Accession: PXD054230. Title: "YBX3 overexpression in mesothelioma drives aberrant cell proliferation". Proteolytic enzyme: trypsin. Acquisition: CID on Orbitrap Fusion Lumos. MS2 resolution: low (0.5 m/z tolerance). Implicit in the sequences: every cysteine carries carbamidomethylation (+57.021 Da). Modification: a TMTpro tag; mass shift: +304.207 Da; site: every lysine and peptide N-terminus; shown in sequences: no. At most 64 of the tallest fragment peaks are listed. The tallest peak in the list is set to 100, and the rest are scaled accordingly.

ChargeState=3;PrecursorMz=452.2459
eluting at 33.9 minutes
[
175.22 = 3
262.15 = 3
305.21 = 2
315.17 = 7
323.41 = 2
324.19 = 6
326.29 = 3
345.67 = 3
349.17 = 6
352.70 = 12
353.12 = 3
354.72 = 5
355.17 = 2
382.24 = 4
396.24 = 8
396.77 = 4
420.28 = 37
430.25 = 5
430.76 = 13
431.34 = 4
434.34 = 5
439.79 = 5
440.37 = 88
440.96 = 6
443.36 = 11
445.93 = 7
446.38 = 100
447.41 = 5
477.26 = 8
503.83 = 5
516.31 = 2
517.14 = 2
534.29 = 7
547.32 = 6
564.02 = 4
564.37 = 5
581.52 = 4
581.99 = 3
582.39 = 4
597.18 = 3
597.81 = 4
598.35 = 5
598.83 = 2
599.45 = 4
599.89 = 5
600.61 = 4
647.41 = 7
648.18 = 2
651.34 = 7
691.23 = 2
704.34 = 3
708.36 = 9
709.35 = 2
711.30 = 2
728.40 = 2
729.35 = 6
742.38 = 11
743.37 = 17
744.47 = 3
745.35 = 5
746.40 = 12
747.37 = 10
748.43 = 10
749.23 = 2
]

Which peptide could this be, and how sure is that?
AASLGSSQSSR
Estimated probability: 99%

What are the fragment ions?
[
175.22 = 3 ?
262.15 = 3 y(2)
305.21 = 2 ?
315.17 = 7 ?
323.41 = 2 ?
324.19 = 6 ?
326.29 = 3 ?
345.67 = 3 ?
349.17 = 6 y(3)
352.70 = 12 b(5)++
353.12 = 3 ?
354.72 = 5 y(7)++
355.17 = 2 ?
382.24 = 4 ?
396.24 = 8 ?
396.77 = 4 ?
420.28 = 37 ?
430.25 = 5 ?
430.76 = 13 b(7)-H2O++
431.34 = 4 ?
434.34 = 5 ?
439.79 = 5 ?
440.37 = 88 ?
440.96 = 6 ?
443.36 = 11 ?
445.93 = 7 ?
446.38 = 100 precursor-H2O+++
447.41 = 5 ?
477.26 = 8 y(4)
503.83 = 5 ?
516.31 = 2 b(3)-H2O
517.14 = 2 ?
534.29 = 7 b(3)
547.32 = 6 ?
564.02 = 4 ?
564.37 = 5 y(5)
581.52 = 4 ?
581.99 = 3 ?
582.39 = 4 ?
597.18 = 3 ?
597.81 = 4 ?
598.35 = 5 ?
598.83 = 2 ?
599.45 = 4 ?
599.89 = 5 ?
600.61 = 4 ?
647.41 = 7 b(4)
648.18 = 2 ?
651.34 = 7 y(6)
691.23 = 2 ?
704.34 = 3 ?
708.36 = 9 y(7)
709.35 = 2 y(7) isotope
711.30 = 2 ?
728.40 = 2 ?
729.35 = 6 ?
742.38 = 11 ?
743.37 = 17 ?
744.47 = 3 ?
745.35 = 5 ?
746.40 = 12 ?
747.37 = 10 ?
748.43 = 10 ?
749.23 = 2 ?
]

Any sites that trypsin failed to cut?
None present.

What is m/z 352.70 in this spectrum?
m/z 352.70 = b(5)++; the first 5 residues (AASLG), charge 2+.

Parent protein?
Isoform 5 of Calpastatin (CAST, P20810-5), residues 49 to 59.

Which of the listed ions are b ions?
b3, b4 and b5.